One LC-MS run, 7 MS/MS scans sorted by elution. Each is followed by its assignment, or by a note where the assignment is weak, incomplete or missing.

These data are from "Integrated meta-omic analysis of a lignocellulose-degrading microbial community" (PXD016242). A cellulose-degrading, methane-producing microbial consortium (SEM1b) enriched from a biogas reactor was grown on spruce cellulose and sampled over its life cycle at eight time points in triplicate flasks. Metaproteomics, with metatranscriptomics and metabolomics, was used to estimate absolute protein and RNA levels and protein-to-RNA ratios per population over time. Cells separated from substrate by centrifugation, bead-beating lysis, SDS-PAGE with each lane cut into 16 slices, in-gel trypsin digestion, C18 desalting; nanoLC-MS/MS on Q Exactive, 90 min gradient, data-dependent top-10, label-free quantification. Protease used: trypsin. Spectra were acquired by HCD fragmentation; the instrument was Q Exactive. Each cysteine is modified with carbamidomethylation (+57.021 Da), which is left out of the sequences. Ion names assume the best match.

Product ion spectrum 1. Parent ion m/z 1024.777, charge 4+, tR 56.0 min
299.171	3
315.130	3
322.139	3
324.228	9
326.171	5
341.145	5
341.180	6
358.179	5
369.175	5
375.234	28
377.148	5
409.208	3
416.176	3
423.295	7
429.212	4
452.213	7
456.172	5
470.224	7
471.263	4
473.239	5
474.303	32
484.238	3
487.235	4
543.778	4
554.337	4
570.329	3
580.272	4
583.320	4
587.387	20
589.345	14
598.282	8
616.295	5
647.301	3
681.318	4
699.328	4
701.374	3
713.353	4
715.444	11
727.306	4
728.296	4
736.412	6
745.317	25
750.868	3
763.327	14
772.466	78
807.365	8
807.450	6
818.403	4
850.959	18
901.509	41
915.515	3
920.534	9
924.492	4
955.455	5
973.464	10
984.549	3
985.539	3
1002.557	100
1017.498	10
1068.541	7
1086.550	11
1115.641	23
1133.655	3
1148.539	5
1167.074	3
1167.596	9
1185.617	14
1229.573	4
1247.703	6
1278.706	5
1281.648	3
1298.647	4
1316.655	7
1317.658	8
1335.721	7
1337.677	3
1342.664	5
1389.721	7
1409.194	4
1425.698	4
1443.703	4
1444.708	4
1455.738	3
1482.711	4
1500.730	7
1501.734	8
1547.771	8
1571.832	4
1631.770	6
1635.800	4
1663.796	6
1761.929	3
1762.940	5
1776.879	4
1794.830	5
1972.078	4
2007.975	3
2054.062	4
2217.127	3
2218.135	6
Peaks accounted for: y(3) +LSR 375.234 | y(4) +V 474.303 | y(5) +I 587.387 | y(6) +Q 715.444 | y(7) +G 772.466 | y(8) +E 901.509 | y(9) +T 1002.557 | y(10) +I 1115.641 | y(11) +Y 1278.706 | y(12) +G 1335.721 | y(16) 1761.929 | y(18) +PI 1972.078 | y(25)++ 1389.721 | b(6) 616.295 | b(7) +M(+15.99) 763.327 | b(9) +PI 973.464 | b(10) +L 1086.550 | b(11) +V 1185.617 | b(12) +M 1316.655 | b(21)++ 1167.074 | y(9)-H2O 984.549 | y(9)-NH3 985.539 | b(4)-H2O 369.175 | b(5)-H2O 470.224 | b(6)-H2O 598.282 | b(7)-CH4SO 699.328 | b(7)-H2O 745.317 | b(9)-H2O 955.455 | b(10)-H2O 1068.541 | b(11)-H2O 1167.596 | b(12)-H2O 1298.647 | int. GQI 299.171 | int. EGQ 315.130 | int. TGY 322.139 | int. PIL 324.228 | int. IPD 326.171 | int. PQD 341.145 | int. M(+15.99)PI 358.179 | int. TQM(+15.99) 377.148 | int. TEGQ 416.176 | int. PILV 423.295 | int. PQDD 456.172 | int. M(+15.99)PIL 471.263 | int. PDLTG 484.238 | int. PILVM 554.337 | int. PDLTGY 647.301 | b(12) 13C 1317.658 | y(16) 13C 1762.940
Potential peptides:
  EGSITQM(+15.99)PILVMPQDDITHPIPDLTGYITEGQIVLSR via the M+2 peak (0.98)
Matched intensity: 68% | Backbone bonds with an ion: 18 of 36

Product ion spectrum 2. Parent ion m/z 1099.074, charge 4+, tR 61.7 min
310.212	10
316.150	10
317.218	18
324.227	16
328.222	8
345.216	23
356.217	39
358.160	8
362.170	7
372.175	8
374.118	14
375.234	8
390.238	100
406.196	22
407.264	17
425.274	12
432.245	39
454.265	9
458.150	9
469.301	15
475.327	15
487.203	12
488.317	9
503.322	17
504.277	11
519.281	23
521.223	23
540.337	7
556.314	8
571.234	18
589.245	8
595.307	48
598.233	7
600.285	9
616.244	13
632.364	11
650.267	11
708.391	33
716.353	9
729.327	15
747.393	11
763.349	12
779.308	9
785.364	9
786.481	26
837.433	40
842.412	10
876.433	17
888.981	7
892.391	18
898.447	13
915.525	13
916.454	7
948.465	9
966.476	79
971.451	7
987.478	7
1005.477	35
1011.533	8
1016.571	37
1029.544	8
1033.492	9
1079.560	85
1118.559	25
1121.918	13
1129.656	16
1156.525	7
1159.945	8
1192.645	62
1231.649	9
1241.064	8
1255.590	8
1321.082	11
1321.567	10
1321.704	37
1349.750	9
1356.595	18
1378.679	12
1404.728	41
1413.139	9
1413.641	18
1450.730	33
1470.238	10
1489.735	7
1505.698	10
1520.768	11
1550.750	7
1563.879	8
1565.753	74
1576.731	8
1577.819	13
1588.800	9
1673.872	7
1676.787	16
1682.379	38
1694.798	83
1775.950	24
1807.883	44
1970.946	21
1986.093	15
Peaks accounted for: y(3) +LSR 375.234 | y(4) +I 488.317 | y(7) +GQI 786.481 | y(8) +E 915.525 | y(9) +T 1016.571 | y(10) +I 1129.656 | y(12) +GY 1349.750 | y(14) +LT 1563.879 | y(16) +PD 1775.950 | y(18) +PI 1986.093 | y(19)+++ +H 708.391 | y(25)++ 1404.728 | y(26)++ +M 1470.238 | y(27)++ +T 1520.768 | y(30)++ +PIL 1682.379 | y(30)+++ 1121.918 | b(3) +IDS 316.150 | b(6) +EGS 589.245 | b(9) +ITL 916.454 | b(10) +I 1029.544 | y(30)-NH3++ 1673.872 | b(6)-H2O 571.234 | b(8)-H2O 785.364 | b(9)-H2O 898.447 | b(10)-H2O 1011.533 | int. ITL-H2O 310.212 | int. LIP 324.227 | int. ITL 328.222 | int. TLIP 425.274 | int. PILTM 556.314
Potential peptides:
  IDSEGSITLIPILTMPEDDKTHPIPDLTGYITEGQIILSR via the M+1 peak (0.90)
Matched intensity: 23% | Backbone bonds with an ion: 18 of 39

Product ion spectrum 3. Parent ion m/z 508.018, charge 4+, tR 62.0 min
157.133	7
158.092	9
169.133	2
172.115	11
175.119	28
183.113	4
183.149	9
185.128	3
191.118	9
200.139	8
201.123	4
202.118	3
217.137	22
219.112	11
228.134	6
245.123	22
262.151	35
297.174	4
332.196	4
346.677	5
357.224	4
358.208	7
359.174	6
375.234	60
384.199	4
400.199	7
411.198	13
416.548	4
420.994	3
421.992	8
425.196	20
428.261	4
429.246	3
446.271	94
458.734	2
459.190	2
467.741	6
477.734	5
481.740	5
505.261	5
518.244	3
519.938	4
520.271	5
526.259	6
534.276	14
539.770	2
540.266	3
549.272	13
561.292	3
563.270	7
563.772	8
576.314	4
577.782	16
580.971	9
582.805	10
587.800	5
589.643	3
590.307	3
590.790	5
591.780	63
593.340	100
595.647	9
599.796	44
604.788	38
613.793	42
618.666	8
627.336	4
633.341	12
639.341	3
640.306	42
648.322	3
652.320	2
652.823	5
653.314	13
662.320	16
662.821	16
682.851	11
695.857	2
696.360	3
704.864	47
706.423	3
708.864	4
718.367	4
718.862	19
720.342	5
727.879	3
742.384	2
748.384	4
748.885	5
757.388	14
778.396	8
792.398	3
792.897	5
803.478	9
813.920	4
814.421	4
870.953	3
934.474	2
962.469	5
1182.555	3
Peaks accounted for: y(1) +R 175.119 | y(2) +S 262.151 | y(3) +I 375.234 | y(4) +A 446.271 | y(5) +F 593.340 | y(5)++ 297.174 | y(6) +I 706.423 | y(7) +P 803.478 | b(3) +MLN 359.174 | b(8) 962.469 | y(1)-NH3 158.092 | y(2)-NH3 245.123 | y(3)-H2O 357.224 | y(3)-NH3 358.208 | y(4)-H2O 428.261 | y(4)-NH3 429.246 | y(5)-NH3 576.314 | a(2) 217.137 | a(8) 934.474 | int. IFA 332.196
Potential peptides:
  MLNLPLELYTPIFAISR + a calcium ion in place of two protons (+37.947 Da) (site open) (0.90)

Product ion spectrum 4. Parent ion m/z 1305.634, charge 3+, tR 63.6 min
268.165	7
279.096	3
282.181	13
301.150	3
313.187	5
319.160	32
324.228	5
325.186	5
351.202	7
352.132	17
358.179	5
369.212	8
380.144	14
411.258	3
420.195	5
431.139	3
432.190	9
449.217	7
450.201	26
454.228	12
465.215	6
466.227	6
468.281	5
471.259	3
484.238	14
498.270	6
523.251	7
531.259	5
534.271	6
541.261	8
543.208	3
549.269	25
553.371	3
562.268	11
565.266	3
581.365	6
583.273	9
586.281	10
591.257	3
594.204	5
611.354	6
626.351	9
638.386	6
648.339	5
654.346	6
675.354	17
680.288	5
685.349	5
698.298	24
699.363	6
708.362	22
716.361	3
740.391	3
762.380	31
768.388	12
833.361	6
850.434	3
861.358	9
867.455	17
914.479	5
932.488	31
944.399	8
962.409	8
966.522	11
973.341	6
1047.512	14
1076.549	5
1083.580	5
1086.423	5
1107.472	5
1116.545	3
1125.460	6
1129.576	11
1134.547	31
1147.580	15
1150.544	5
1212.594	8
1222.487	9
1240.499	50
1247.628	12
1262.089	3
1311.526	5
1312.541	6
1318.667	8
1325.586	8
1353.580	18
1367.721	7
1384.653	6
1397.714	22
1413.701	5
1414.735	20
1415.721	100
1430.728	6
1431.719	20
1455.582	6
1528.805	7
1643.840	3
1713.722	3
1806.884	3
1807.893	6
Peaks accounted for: y(3) +N(+0.98)GK 319.160 | y(4) +M 450.201 | y(5) +V 549.269 | y(6) +V 648.339 | y(10) 1047.512 | y(11) +S 1134.547 | y(12) +L 1247.628 | y(13) +A 1318.667 | y(14) +P 1415.721 | y(14)++ 708.362 | y(15) +I 1528.805 | y(16) +D 1643.840 | y(17) +Y 1806.884 | y(26)++ 1384.653 | b(3) +GFM(+15.99) 352.132 | b(5) +PI 562.268 | b(6) +L 675.354 | b(7) +S 762.380 | b(9) +GI 932.488 | b(11) +GS 1076.549 | b(12) +A 1147.580 | b(15) +PGI 1414.735 | y(3)-H2O 301.150 | y(4)-H2O 432.190 | y(11)-H2O 1116.545 | y(14)-H2O 1397.714 | y(14)-H2O++ 699.363 | b(5)-CH4SO 498.270 | b(6)-CH4SO 611.354 | b(9)-H2O 914.479 | b(12)-CH4SO 1083.580 | b(12)-H2O 1129.576 | a(5) 534.271 | int. PGI 268.165 | int. DY 279.096 | int. IPA 282.181 | int. NVV 313.187 | int. PIL 324.228 | int. PGIG 325.186 | int. M(+15.99)PI 358.179 | int. PALS 369.212 | int. DYT 380.144 | int. PILS 411.258 | int. GEED 431.139 | int. PGIGE 454.228 | int. PILSG 468.281 | int. M(+15.99)PIL 471.259 | int. PALSD 484.238 | int. PALSDG 541.261 | int. DYTY 543.208 | int. PILSGI 581.365 | int. PGIGEE 583.273
Potential peptides:
  GFM(+15.99)PILSGIGSAPGIGEEDYTYDIPALSDGINVVMN(+0.98)GK (0.95)
Matched intensity: 63% | Backbone bonds with an ion: 20 of 37

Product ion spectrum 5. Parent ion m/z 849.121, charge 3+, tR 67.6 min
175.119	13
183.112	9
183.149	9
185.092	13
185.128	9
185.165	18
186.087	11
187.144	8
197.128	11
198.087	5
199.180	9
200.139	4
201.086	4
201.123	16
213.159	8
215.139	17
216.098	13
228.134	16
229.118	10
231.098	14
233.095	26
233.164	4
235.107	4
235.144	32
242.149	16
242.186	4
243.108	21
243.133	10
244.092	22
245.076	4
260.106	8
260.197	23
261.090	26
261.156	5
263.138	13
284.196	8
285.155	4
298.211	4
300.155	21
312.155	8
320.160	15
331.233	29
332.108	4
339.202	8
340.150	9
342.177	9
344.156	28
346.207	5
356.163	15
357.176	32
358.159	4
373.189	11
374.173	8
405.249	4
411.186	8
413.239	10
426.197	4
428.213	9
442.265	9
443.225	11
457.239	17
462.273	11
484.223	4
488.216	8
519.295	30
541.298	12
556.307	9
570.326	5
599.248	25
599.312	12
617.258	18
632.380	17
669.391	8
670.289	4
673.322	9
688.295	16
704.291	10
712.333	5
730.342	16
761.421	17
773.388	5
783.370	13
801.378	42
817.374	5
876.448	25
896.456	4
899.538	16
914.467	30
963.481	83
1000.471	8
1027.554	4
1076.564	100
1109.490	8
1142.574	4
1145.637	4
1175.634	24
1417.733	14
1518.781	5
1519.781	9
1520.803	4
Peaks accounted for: y(2) +LK 260.197 | b(2) +EM 261.090 | b(3) +L 374.173 | b(5) +QD 617.258 | b(6) +I 730.342 | b(7) +A 801.378 | b(8) +I 914.467 | b(9) +L 1027.554 | y(2)-H2O 242.186 | b(3)-H2O 356.163 | b(4)-H2O 484.223 | b(5)-H2O 599.248 | b(6)-H2O 712.333 | b(7)-H2O 783.370 | b(8)-H2O 896.456 | a(2) 233.095 | a(7) 773.388
Potential peptides:
  EMLQDIAILTGGQ(+0.98)VISDELGLSLK via the M+1 peak (0.75)
  EMLQDIAILTGGQVISDELGLSLK via the M+2 peak (0.15)
The 1 Da shift has two readings: isotope or deamidation.

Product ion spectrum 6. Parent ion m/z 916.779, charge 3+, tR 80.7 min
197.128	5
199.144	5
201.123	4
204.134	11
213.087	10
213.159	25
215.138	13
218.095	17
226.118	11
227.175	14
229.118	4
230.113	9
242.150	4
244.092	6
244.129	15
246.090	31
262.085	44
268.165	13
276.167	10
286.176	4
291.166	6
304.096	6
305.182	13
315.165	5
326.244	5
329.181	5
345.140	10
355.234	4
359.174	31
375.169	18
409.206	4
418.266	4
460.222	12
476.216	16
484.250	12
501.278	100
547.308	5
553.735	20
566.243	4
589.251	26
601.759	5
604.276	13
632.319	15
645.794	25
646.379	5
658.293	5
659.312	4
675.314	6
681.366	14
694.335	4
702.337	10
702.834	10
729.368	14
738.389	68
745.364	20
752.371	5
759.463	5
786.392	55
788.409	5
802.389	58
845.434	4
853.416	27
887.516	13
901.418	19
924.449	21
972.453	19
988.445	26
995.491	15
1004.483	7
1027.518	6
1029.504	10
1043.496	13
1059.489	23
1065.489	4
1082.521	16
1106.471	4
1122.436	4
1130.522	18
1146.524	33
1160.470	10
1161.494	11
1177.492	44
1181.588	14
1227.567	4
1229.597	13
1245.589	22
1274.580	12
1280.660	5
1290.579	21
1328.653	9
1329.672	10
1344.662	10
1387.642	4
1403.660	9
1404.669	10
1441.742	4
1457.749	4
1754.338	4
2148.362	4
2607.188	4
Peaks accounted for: no ion series assigned
Potential peptides: unknown

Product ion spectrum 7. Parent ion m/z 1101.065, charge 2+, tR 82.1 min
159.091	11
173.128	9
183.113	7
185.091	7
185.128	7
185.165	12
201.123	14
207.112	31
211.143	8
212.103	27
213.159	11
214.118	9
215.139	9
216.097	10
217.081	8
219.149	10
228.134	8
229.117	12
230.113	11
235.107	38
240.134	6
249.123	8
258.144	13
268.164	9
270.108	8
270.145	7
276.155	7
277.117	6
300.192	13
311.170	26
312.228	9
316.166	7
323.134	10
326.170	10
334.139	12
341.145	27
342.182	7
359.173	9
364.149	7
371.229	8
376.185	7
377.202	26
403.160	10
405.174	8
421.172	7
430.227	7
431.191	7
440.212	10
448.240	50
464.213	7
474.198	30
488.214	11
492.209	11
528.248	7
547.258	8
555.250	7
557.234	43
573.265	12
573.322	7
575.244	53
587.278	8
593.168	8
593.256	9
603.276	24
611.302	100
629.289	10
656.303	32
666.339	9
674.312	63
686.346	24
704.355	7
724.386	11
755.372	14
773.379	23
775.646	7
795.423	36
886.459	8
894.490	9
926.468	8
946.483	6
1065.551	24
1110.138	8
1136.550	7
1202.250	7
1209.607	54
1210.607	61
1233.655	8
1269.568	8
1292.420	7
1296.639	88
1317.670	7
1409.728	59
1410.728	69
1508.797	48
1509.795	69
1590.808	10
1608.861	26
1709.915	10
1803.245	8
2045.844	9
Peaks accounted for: y(2) +EK 276.155 | y(3) +T 377.202 | y(4) +A 448.240 | y(5) +Y 611.302 | y(6) +I 724.386 | y(7) +A 795.423 | y(8) +V 894.490 | y(10) +GN 1065.551 | y(12) +GS 1209.607 | y(13) +S 1296.639 | y(14) +I 1409.728 | y(15) +V 1508.797 | b(2) +SF 235.107 | b(3) +E 364.149 | b(4) +G 421.172 | b(5) +A 492.209 | b(6) +T 593.256 | y(2)-H2O 258.144 | y(4)-H2O 430.227 | b(4)-H2O 403.160 | b(5)-H2O 474.198 | b(6)-H2O 575.244 | b(7)-H2O 674.312 | b(8)-H2O 773.379 | b(9)-H2O 886.459 | a(2) 207.112 | a(5) 464.213 | int. TV-CO 173.128 | int. TV-H2O 183.113 | int. AI 185.128 | int. VI-CO 185.165 | int. TV 201.123 | int. GAT-H2O 212.103 | int. VI 213.159 | int. NV 214.118 | int. GAT 230.113 | int. FE-CO 249.123 | int. FE 277.117 | int. TVV 300.192 | int. VVI 312.228 | int. FEG 334.139 | int. ATVV 371.229 | int. FEGA 405.174 | y(12) 13C 1210.607 | y(14) 13C 1410.728 | y(15) 13C 1509.795
Potential peptides:
  SFEGATVVISGSGNVAIYATEK via the M+1 peak (0.99)
Matched intensity: 67% | Backbone bonds with an ion: 17 of 21